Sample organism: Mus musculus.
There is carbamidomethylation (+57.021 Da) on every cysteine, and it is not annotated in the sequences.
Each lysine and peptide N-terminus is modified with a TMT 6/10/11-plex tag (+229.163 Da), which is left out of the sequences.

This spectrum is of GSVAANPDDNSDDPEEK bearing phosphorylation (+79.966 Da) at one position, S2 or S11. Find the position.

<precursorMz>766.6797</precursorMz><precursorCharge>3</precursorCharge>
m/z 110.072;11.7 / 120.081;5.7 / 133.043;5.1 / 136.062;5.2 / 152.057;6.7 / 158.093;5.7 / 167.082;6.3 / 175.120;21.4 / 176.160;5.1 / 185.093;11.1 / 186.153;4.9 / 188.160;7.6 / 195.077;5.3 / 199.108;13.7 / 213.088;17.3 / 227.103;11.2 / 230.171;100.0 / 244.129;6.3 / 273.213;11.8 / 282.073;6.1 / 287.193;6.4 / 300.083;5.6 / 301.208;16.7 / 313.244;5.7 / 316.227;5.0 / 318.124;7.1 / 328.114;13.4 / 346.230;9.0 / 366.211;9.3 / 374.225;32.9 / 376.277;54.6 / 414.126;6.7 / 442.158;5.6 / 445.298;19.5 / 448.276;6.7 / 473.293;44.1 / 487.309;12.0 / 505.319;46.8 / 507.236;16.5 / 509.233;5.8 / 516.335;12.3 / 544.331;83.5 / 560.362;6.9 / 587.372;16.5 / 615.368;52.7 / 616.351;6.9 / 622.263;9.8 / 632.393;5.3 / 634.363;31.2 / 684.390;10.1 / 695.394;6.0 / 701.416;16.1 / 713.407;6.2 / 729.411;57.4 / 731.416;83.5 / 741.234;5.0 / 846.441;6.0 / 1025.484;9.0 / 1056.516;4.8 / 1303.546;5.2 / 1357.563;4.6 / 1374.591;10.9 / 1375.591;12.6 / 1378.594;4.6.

When tested against b4 at 544.331, b5 at 615.368 and b6 at 729.411, the placement at S11 holds and the placement at S2 does not. The site is S11, and the peptide is written GSVAANPDDNS[Phospho]DDPEEK.

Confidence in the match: 99%
Ions assigned: 376.28 (y1), 505.32 (y2), 634.36 (y3), 731.42 (y4), 366.21 (y4^2+), 846.44 (y5), 287.19 (b1), 374.23 (b2), 473.29 (b3), 544.33 (b4), 615.37 (b5), 729.41 (b6), 1056.52 (b9), 487.31 (y2-18), 616.35 (y3-18), 713.41 (y4-18), 1374.59 (y10-98), 346.23 (a2), 445.30 (a3), 516.34 (a4), 587.37 (a5), 701.42 (a6), 185.09 (PD-28 internal), 199.11 (PE-28 internal), 213.09 (PD internal), 227.10 (PE internal), 328.11 (PDD internal), 442.16 (NPDD internal), 230.17 (cleaved tag), 1375.59 (y10-98 isotope)